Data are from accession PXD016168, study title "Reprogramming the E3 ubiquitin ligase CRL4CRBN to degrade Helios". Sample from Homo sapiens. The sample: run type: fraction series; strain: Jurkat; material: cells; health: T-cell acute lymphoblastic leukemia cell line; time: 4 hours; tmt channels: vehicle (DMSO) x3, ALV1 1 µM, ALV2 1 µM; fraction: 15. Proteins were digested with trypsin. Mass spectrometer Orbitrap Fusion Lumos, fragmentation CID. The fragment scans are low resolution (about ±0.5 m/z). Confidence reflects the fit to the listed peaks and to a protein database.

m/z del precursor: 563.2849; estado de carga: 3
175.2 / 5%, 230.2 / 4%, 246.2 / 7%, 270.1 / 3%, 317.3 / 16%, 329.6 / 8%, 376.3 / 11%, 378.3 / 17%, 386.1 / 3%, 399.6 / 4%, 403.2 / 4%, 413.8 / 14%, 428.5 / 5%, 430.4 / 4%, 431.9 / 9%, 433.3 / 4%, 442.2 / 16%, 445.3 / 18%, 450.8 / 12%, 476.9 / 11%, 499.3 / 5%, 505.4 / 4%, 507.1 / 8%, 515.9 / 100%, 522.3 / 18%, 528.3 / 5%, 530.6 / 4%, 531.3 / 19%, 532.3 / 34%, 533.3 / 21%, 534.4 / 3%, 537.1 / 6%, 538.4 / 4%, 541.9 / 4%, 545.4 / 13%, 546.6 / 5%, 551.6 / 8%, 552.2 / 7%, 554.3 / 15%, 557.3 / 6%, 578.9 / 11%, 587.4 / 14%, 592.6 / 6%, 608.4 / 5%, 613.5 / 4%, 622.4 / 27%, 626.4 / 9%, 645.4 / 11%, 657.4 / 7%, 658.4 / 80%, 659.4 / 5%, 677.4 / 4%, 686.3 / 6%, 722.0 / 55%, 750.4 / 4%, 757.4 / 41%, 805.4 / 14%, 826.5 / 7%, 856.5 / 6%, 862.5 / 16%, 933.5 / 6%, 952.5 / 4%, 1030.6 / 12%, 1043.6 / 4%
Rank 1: [TMT6plex]-AGNDAPAGC[Carbamidomethyl]LSQAAR
Match confidence: 99%
Lower-ranked matches: -
Mods: a TMT 6/10/11-plex tag on the N-terminus and carbamidomethylation on C9 | Calculated monoisotopic mass: 1686.8311 Da | Precursor error: +1.1 ppm | Intensity explained: 71% | Cleavages seen: 11 of 14 | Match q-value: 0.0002 | Taxon: Homo sapiens | Precursor neutral mass: 1686.833 Da | Residues the ladder does not order: A1-D4
Marked peaks: y1 at 175.2; y2 at 246.2; y3 at 317.3; y4 at 445.3; y5 at 532.3; y6 at 645.4; y7 at 805.4; y7++ at 403.2; y8 at 862.5; y8++ at 431.9; y9 at 933.5; y10 at 1030.6; y10++ at 515.9; y11++ at 551.6; b4 at 587.4; b5 at 658.4; b6++ at 378.3; b7 at 826.5; b7++ at 413.8; b8++ at 442.2; b9 at 1043.6; b9++ at 522.3; b10++ at 578.9; b11++ at 622.4; b13++ at 722.0; b14++ at 757.4; b8-H2O++ at 433.3; b11-H2O++ at 613.5; b12-H2O++ at 677.4; b5 M+1 at 659.4